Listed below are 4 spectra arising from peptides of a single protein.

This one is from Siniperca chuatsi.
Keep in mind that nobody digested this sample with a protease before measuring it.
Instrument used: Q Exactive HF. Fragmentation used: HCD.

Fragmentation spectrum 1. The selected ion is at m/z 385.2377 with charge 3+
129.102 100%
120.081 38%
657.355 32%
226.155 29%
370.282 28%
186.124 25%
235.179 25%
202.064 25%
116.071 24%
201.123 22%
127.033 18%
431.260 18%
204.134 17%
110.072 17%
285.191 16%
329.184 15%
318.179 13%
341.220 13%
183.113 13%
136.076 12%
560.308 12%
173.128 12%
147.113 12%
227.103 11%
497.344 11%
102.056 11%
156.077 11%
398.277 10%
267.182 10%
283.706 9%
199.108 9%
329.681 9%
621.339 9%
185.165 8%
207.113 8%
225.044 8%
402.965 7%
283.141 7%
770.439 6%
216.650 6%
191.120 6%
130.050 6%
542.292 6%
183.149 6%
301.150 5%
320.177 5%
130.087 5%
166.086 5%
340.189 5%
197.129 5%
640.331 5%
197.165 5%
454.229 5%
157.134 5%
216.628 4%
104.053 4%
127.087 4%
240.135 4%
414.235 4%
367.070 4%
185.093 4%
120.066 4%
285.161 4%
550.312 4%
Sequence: VGKVIPELNGK, near certain, 99%
Fragment annotation: 102.056 imm. E | 129.102 a2 | 130.087 y1-NH3 | 147.113 y1 | 186.124 y2-H2O | 204.134 y2 | 267.182 b3-H2O | 285.191 b3 | 301.150 y3-NH3 | 318.179 y3 | 320.177 y6-H2O++ | 329.184 y6++ | 340.189 internal-IPE | 398.277 internal-GKVI | 414.235 y4-NH3 | 431.260 y4 | 454.229 internal-PELN | 497.344 b5 | 542.292 y5-H2O | 560.308 y5 | 640.331 y6-NH3 | 657.355 y6 | 770.439 y7

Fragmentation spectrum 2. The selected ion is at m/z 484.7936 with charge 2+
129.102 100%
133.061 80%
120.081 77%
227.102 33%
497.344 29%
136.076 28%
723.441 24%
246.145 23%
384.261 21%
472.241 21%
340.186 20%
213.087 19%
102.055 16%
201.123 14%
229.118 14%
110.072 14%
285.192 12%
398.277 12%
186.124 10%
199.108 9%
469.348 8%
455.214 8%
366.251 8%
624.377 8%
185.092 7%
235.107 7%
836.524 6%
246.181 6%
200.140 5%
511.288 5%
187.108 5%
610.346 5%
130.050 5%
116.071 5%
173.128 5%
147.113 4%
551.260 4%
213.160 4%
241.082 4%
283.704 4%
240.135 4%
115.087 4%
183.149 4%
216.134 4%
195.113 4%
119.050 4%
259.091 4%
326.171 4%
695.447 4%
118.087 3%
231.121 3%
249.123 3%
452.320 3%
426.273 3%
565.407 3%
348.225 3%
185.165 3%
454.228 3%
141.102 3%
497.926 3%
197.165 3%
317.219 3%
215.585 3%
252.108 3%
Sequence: VGKVIPELN, near certain, 99%
Fragment annotation: 102.055 imm. E | 129.102 a2 | 133.061 y1 | 185.165 internal-VI-CO | 186.124 internal-GK | 199.108 internal-PE-CO | 213.160 internal-VI | 227.102 internal-PE | 229.118 y2-NH3 | 246.145 y2 | 285.192 b3 | 340.186 internal-IPE | 366.251 b4-H2O | 384.261 b4 | 398.277 internal-GKVI | 454.228 y4-H2O | 455.214 y4-NH3 | 469.348 a5 | 472.241 y4 | 497.344 b5 | 695.447 a7 | 723.441 b7 | 836.524 b8

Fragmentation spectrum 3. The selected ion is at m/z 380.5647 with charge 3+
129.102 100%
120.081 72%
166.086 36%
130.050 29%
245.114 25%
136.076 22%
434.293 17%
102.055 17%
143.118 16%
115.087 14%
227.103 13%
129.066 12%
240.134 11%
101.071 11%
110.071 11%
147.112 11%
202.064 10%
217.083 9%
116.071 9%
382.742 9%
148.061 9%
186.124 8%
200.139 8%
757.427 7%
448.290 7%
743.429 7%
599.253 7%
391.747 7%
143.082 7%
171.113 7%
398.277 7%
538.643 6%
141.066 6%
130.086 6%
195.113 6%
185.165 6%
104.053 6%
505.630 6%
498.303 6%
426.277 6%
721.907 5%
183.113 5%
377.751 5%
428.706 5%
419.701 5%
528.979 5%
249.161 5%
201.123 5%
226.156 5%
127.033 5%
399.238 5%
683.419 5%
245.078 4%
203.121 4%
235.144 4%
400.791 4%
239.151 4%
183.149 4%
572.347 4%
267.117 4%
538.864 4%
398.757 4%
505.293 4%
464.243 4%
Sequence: GAAKAVGKVIPE, near certain, 99%
Fragment annotation: 101.071 a2 | 102.055 imm. E | 129.066 b2 | 130.050 y1-H2O | 148.061 y1 | 227.103 y2-H2O | 245.114 y2 | 382.742 b9-H2O++ | 391.747 b9++ | 399.238 b5 | 448.290 b10++ | 498.303 b6 | 683.419 b8

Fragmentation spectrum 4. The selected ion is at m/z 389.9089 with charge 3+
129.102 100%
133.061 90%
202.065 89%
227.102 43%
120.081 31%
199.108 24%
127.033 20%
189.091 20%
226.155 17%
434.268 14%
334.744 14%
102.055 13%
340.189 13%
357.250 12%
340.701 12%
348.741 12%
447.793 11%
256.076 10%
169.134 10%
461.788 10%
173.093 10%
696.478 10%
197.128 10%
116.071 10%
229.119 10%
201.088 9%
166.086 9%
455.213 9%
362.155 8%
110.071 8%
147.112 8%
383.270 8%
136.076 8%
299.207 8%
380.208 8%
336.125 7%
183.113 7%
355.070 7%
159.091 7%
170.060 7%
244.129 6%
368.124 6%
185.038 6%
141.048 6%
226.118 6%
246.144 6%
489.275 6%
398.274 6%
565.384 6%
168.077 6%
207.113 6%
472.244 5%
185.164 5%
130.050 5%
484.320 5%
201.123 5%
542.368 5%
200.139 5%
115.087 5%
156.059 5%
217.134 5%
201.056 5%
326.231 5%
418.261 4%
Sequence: KAVGKVIPELN, near certain, 99%
Fragment annotation: 102.055 imm. E | 133.061 y1 | 183.113 b2-NH3 | 200.139 b2 | 229.119 y2-NH3 | 246.144 y2 | 299.207 b3 | 340.189 internal-IPE | 348.741 b7++ | 398.274 internal-GKVI | 455.213 y4-NH3 | 461.788 b9++ | 472.244 y4 | 484.320 b5 | 565.384 b6-H2O | 696.478 b7

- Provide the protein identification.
  Glyceraldehyde-3-phosphate dehydrogenase (D7RF66).

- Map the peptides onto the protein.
  GAAKAVGKVIPE (210-221), KAVGKVIPELN (213-223), VGKVIPELN (215-223), VGKVIPELNGK (215-225).

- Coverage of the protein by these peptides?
  They cover 5% of the protein, 16 of its 333 residues.